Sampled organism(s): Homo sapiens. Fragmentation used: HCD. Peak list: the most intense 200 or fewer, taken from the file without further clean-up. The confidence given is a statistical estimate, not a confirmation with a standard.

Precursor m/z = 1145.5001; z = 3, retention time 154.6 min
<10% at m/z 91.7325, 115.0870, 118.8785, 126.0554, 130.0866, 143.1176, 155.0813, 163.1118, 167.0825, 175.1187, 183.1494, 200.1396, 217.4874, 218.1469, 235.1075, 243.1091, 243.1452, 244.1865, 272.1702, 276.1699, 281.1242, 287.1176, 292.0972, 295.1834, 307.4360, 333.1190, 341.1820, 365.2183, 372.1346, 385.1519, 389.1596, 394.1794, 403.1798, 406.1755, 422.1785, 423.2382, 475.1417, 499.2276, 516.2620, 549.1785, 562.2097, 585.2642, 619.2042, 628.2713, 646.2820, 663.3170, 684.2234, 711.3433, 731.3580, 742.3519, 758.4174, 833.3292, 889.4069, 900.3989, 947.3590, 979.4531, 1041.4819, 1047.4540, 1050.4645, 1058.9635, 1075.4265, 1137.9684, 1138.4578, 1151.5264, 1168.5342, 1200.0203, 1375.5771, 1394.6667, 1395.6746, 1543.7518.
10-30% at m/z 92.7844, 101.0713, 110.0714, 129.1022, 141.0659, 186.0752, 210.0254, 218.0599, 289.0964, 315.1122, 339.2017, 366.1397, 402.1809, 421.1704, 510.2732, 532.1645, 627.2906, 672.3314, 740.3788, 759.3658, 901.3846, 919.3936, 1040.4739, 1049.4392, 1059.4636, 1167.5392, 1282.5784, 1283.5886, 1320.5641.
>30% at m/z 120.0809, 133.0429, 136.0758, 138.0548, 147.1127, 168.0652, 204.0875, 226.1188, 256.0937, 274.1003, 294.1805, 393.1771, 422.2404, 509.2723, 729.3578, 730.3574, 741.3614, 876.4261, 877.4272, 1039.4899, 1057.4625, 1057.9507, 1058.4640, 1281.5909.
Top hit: GTDFPQLC[Carbamidomethyl]QLC[Carbamidomethyl]PGC[Carbamidomethyl]GC[Carbamidomethyl]STLNQYFGYSGAFK isolated at M+1
Match probability: 90%
Calculated mass: 3432.4672 Da
Intensity explained: 66%
Species: Homo sapiens
Observed mass: 3433.478 Da (M+1 peak)
Assignments: 147.1127 = y1; 294.1805 = y2; 365.2183 = y3; 422.2404 = y4; 509.2723 = y5; 672.3314 = y6; 729.3578 = y7; 876.4261 = y8; 1039.4899 = y9; 1167.5392 = y10; 1281.5909 = y11; 1394.6667 = y12; 900.3989 = y16^2; 1057.4625 = y19^2; 274.1003 = b3; 421.1704 = b4; 646.2820 = b6; 759.3658 = b7; 919.3936 = b8; 1047.4540 = b9; 1320.5641 = b11; 129.1022 = y1-H2O; 130.0866 = y1-NH3; 276.1699 = y2-H2O; 711.3433 = y7-H2O; 141.0659 = b2-H2O; 256.0937 = b3-H2O; 628.2713 = b6-H2O; 741.3614 = b7-H2O; 742.3519 = b7-NH3; 901.3846 = b8-H2O; 393.1771 = a4; 155.0813 = internal-PG; 218.0599 = internal-GC[Carbamidomethyl]; 226.1188 = internal-PQ; 243.1091 = internal-NQ; 289.0964 = internal-C[Carbamidomethyl]Q; 315.1122 = internal-C[Carbamidomethyl]PG; 339.2017 = internal-PQL; 372.1346 = internal-PGC[Carbamidomethyl]G; 402.1809 = internal-QLC[Carbamidomethyl]; 475.1417 = internal-C[Carbamidomethyl]PGC[Carbamidomethyl]; 532.1645 = internal-PGC[Carbamidomethyl]GC[Carbamidomethyl]; 562.2097 = internal-C[Carbamidomethyl]QLC[Carbamidomethyl]; 627.2906 = internal-PQLC[Carbamidomethyl]Q; 740.3788 = internal-PQLC[Carbamidomethyl]QL; 101.0713 = immonium Q; 120.0809 = immonium F; 133.0429 = immonium C(cam); 136.0758 = immonium Y; 295.1834 = y2 iso1; 394.1794 = a4 iso1; 510.2732 = y5 iso1; 730.3574 = y7 iso1; 731.3580 = y7 iso2; 877.4272 = y8 iso1; 1168.5342 = y10 iso1; 1395.6746 = y12 iso1